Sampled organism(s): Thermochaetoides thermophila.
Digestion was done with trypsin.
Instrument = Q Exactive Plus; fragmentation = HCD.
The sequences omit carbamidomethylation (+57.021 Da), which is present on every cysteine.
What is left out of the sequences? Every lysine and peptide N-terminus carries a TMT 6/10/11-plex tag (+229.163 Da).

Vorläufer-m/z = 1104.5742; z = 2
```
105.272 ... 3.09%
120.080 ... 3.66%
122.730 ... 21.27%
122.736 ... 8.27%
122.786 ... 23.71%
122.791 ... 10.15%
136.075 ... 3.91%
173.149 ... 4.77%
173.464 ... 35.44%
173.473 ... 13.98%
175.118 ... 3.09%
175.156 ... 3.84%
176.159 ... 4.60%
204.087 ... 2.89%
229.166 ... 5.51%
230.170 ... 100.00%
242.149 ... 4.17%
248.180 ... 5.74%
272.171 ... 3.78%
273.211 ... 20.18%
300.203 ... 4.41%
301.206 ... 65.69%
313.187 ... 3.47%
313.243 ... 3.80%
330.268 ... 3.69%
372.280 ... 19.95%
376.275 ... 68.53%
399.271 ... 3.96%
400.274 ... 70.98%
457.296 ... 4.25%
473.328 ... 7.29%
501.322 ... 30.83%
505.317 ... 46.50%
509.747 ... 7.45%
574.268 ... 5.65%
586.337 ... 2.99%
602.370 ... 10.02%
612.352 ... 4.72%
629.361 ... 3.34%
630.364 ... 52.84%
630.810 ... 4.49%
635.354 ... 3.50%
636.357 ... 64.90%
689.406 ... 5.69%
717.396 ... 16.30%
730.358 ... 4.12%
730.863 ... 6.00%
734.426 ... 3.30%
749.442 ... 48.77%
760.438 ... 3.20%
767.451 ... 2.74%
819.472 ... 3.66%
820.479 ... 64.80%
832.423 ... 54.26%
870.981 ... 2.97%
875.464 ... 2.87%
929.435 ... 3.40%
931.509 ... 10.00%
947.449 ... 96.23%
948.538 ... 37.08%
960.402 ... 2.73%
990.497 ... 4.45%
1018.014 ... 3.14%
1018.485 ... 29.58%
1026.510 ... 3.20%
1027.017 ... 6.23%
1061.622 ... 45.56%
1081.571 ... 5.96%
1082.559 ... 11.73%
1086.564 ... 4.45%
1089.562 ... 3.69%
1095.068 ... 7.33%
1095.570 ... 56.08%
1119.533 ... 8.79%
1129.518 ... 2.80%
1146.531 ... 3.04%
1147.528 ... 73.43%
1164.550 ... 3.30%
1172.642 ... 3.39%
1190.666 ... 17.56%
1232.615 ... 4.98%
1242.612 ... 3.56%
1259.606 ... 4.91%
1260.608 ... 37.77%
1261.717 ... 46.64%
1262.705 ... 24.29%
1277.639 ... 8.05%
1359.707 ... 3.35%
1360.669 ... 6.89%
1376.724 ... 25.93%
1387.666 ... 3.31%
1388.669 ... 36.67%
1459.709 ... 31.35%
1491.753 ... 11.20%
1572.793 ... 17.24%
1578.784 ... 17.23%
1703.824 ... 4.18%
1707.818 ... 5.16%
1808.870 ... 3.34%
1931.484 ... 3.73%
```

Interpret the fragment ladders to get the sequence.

Precursor neutral mass is 2207.134 Da (m/z 1104.5742, charge state 2+).

In the y series, reading runs from the C-terminus and begins at water plus a proton (19.018):
y1 376.275: +357.257 = K(+229.16)
y2 505.317: +129.042 = E
y3 636.357: +131.040 = M
y4 749.442: +113.085 = L/I
y5 820.479: +71.037 = A
y6 948.538: +128.059 = Q
y7 1061.622: +113.084 = L/I
y8 1190.666: +129.044 = E
y10 1376.724: +186.058 = maybe A + D, or E + G; order not shown
y11 1491.753: +115.029 = D
y12 1578.784: +87.031 = S
y13 1707.818: +129.034 = E
y14 1808.870: +101.052 = T
Final y -> MH+: 399.27 = maybe A + V, or G + L/I, after taking off the terminal +229.16; order not shown

b ladder as read from the N-terminus, with a proton (1.007) as the base:
b1 301.206: +300.199 = A with the terminal +229.16
b2 400.274: +99.068 = V
b3 501.322: +101.048 = T
b4 630.364: +129.042 = E
b5 717.396: +87.032 = S
b6 832.423: +115.027 = D
b7 947.449: +115.026 = D
b8 1018.485: +71.036 = A
b9 1147.528: +129.043 = E
b10 1260.608: +113.080 = L/I
b11 1388.669: +128.061 = Q
b12 1459.709: +71.040 = A
b13 1572.793: +113.084 = L/I
b14 1703.824: +131.031 = M
Last b ion to MH+ minus water: 486.31 = maybe E + K(+229.16); order not shown

matched_peptide = AVTESDDAELQALMEK; calculated_mass = 2207.140 Da. These steps cannot tell L from I.

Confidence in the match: 99%
Annotation: whole tag 230.170, int LQ 242.149, a1 273.211, b1 301.206, int LQA 313.187, a2 372.280, y1 376.275, b2 400.274, a3 473.328, b3 501.322, y2 505.317, a4 602.370, b4-H2O 612.352, b4 630.364, y3 636.357, a5 689.406, b5 717.396, y4 749.442, y5 820.479, b6 832.423, b7-H2O 929.435, y6-NH3 931.509, b7 947.449, y6 948.538, a8 990.497, b8 1018.485, y7 1061.622, precursor-H2O++ 1095.570, a9 1119.533, b9-H2O 1129.518, b9 1147.528, y8-H2O 1172.642, y8 1190.666, a10 1232.615, b10-H2O 1242.612, b10 1260.608, y10-NH3 1359.707, a11 1360.669, y10 1376.724, b11 1388.669, b12 1459.709, y11 1491.753, b13 1572.793, y12 1578.784, b14 1703.824, y13 1707.818, y14 1808.870